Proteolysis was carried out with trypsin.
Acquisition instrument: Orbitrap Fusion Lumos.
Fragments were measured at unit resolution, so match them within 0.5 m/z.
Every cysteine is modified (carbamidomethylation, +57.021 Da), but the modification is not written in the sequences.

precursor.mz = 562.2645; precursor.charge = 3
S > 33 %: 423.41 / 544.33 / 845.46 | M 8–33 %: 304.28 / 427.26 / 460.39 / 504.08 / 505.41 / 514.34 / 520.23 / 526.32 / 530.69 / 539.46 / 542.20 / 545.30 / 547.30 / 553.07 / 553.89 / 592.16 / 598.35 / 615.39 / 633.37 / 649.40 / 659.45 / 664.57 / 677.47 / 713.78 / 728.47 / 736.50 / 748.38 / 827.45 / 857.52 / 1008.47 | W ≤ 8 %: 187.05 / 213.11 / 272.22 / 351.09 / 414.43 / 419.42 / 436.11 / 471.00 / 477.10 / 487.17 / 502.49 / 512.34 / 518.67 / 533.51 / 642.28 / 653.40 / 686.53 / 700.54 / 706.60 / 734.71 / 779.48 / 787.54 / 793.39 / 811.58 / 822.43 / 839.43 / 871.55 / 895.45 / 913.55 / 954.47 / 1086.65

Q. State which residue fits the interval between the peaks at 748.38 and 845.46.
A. With a residue mass of 97.05, proline (P) matches the gap of 97.08.

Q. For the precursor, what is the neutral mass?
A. Neutral mass: 1683.772 Da; formula: (m/z − 1.00728) × 3.

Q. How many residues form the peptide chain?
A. Number of residues: 15.

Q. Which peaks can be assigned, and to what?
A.
304.28	y2
423.41	y7^2+
460.39	b9-H2O^2+
514.34	b6
520.23	y4
633.37	y5
677.47	b7
748.38	y6
822.43	b8-H2O
827.45	y7-H2O
845.46	y7
1008.47	y8

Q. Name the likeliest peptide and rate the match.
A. GSQLAGYYPDLTDER
Match confidence: almost certain, 99%